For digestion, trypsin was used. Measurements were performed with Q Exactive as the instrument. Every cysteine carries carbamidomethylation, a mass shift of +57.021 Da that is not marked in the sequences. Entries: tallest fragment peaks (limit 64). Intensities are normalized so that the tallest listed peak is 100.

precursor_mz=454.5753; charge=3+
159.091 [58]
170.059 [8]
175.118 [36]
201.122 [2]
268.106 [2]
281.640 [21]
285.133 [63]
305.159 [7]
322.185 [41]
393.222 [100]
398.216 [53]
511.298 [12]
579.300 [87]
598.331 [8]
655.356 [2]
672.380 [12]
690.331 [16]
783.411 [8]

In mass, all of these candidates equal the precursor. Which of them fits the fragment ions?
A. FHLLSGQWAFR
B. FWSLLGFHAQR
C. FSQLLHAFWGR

Choice A (FHLLSGQWAFR).

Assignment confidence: firm
Annotated peaks:
imm. W	159.091
y1	175.118
internal-LS	201.122
y4-NH3(2+)	281.640
b2	285.133
y2-NH3	305.159
y2	322.185
y3	393.222
b3	398.216
b4	511.298
y4	579.300
b5	598.331
b6	655.356
y5-NH3	690.331
b7	783.411